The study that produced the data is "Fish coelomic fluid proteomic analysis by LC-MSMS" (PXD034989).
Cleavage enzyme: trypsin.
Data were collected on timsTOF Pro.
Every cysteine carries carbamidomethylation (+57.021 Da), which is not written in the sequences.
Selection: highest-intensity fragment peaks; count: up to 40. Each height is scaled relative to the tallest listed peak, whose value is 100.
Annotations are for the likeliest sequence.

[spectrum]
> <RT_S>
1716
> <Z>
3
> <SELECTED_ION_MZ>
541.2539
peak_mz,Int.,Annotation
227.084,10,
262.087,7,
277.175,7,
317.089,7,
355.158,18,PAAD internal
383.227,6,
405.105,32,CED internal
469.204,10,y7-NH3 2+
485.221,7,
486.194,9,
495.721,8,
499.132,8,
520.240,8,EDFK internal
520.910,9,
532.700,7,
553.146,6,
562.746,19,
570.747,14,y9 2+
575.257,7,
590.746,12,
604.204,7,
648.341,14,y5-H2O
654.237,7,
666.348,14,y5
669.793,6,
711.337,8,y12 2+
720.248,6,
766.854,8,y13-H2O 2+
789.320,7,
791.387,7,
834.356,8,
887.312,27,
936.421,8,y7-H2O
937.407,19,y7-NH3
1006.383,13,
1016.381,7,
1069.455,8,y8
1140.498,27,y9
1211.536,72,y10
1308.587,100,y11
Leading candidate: AELPAADQCEDFKK
Reliability: 0.90
PTMs: only the fixed ones
Monoisotopic mass: 1620.7454 Da
Precursor error: -3.4 ppm
Intensity explained: 61%
Bonds covered: 6 of 13
Neutral mass: 1620.740 Da